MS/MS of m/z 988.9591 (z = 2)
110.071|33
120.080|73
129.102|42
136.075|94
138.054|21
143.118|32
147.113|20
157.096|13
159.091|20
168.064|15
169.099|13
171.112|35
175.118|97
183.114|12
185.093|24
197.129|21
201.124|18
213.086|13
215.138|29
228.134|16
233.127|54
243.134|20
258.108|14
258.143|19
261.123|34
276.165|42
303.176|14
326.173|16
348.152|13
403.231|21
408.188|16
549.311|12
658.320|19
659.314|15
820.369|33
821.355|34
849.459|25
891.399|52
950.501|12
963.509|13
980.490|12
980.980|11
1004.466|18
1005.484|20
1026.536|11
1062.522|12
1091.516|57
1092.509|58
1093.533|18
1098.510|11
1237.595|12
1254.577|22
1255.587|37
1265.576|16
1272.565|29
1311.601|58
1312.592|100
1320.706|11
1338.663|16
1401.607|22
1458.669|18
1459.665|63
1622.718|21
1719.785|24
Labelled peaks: no ion series assigned
Candidate peptides: none found

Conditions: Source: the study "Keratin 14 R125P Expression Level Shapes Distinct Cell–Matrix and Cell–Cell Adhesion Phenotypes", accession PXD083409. The sample was prepared from Homo sapiens. Sample conditions: material: integrin adhesion complexes from keratinocytes; time: 72 h culture; extract: DTBP-crosslinked integrin adhesion complex isolation, in-gel trypsin digestion. Proteins were subjected to digestion with trypsin. The instrument in this experiment was Q Exactive HF.